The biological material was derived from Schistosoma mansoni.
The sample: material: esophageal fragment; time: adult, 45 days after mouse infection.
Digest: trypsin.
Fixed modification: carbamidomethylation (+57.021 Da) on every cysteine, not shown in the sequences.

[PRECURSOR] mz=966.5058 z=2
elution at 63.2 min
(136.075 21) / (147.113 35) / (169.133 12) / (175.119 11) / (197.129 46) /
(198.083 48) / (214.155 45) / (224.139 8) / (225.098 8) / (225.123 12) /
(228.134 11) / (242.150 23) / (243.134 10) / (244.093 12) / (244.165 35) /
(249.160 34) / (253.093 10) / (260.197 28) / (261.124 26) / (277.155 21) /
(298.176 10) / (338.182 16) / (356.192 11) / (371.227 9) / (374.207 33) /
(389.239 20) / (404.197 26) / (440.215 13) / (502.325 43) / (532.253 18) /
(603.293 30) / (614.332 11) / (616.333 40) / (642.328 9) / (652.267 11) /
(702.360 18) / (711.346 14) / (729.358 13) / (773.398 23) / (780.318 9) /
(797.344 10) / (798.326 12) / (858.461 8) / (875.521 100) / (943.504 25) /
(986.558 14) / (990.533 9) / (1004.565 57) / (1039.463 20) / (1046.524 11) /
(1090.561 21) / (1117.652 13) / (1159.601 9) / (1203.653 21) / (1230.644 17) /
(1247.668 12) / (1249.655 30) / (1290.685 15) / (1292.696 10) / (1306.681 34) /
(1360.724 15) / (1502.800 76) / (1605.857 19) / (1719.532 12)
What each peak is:
mz,ion
244.165,y(2)
147.113,y(1)
249.160,a(2)
603.293,y(6)
404.197,y(3)
943.504,y(10)
242.150,internal GIA
773.398,y(8)
1203.653,y(12)
1090.561,y(11)
277.155,b(2)
136.075,immonium Y
702.360,y(7)
532.253,y(5)
1230.644,b(11)
338.182,internal HSL
1290.685,y(13)
711.346,b(6)-H2O
729.358,b(6)
228.134,internal VAG
614.332,a(5)
1046.524,b(9)
642.328,b(5)
1159.601,b(10)
Putative peptide: LYIDHSLFGIAVAGACPK
Estimated confidence: high
Intensity explained: 34%
Bond coverage: 13 of 17
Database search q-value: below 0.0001